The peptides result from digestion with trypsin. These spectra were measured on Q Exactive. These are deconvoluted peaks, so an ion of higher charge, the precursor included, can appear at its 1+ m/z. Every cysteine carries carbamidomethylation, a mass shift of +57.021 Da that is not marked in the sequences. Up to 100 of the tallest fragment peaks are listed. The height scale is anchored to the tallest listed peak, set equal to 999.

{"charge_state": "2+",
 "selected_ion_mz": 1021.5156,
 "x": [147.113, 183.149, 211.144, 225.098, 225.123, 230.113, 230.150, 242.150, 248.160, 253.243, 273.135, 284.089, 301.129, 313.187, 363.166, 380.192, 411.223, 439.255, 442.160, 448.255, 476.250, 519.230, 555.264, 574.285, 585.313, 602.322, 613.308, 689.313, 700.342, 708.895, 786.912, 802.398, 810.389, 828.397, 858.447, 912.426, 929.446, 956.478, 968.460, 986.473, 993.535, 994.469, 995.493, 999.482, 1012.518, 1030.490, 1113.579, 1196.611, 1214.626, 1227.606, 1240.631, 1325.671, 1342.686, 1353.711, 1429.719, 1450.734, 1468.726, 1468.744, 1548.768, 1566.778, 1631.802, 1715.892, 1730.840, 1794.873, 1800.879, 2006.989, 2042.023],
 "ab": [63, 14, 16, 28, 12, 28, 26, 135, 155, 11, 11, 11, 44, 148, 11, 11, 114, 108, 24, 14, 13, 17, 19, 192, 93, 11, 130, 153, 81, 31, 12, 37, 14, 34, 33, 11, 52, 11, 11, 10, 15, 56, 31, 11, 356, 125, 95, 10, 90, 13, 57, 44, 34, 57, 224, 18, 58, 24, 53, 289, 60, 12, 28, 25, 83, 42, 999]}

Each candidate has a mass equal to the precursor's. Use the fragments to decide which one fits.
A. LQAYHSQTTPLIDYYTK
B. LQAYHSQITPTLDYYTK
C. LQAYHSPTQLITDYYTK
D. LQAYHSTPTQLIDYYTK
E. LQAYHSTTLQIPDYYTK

A. The b and y ion matches total 25 for A, 22 for B, 18 for C, 21 for D and 18 for E.

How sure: 99%
Interpreted peaks:
147.113 y1
248.160 y2
411.223 y3
574.285 y4
689.313 y5
802.398 y6
1113.579 y9
1214.626 y10
1342.686 y11
1429.719 y12
1566.778 y13
1800.879 y15
242.150 b2
313.187 b3
476.250 b4
613.308 b5
700.342 b6
828.397 b7
929.446 b8
1030.490 b9
1240.631 b11
1353.711 b12
1468.744 b13
1631.802 b14
1794.873 b15
230.150 y2-H2O
1196.611 y10-H2O
1325.671 y11-NH3
1548.768 y13-H2O
225.123 b2-NH3
810.389 b7-H2O
912.426 b8-NH3
1450.734 b13-H2O
448.255 a4
585.313 a5
2042.023 p
183.149 int PL-CO
211.144 int PL
225.098 int HS
230.113 int QT
273.135 int YH-CO
301.129 int YH
363.166 int QAY
439.255 int PLID
442.160 int DYY